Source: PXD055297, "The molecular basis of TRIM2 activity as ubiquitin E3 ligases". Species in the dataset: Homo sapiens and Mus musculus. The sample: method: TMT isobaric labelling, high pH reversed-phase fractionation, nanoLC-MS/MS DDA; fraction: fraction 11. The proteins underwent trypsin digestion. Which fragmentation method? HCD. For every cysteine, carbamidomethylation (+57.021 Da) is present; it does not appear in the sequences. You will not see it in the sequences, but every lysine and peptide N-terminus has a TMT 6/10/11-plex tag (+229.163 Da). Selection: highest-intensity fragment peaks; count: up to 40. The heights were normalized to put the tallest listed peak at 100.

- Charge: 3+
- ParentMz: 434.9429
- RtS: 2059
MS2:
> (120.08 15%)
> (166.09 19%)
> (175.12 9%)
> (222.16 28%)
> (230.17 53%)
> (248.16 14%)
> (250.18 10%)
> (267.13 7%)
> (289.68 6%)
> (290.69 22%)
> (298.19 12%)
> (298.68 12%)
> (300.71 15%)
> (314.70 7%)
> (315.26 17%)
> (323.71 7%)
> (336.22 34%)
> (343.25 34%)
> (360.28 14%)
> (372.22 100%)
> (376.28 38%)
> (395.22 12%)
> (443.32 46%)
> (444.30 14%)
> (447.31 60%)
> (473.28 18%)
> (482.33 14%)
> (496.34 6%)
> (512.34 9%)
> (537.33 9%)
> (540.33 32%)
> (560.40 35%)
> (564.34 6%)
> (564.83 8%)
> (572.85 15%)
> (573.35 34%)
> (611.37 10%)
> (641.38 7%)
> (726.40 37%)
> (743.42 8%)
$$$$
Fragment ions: 376.28 -> y1 | 447.31 -> y2 | 560.40 -> y3 | 343.25 -> b1 | 250.18 -> b2^2 | 314.70 -> b3^2 | 743.42 -> b4 | 372.22 -> b4^2 | 482.33 -> b2-17 | 611.37 -> b3-17 | 726.40 -> b4-17 | 315.26 -> a1 | 230.17 -> cleaved tag
Assignment: IREDIAK (0.90); or LREDLAK (0.05)
The I/L forms fit the peaks equally well.
Mods: only the fixed ones | Matched intensity: 50% | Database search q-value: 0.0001 | Observed mass: 1301.807 Da | Order not shown by the fragments: none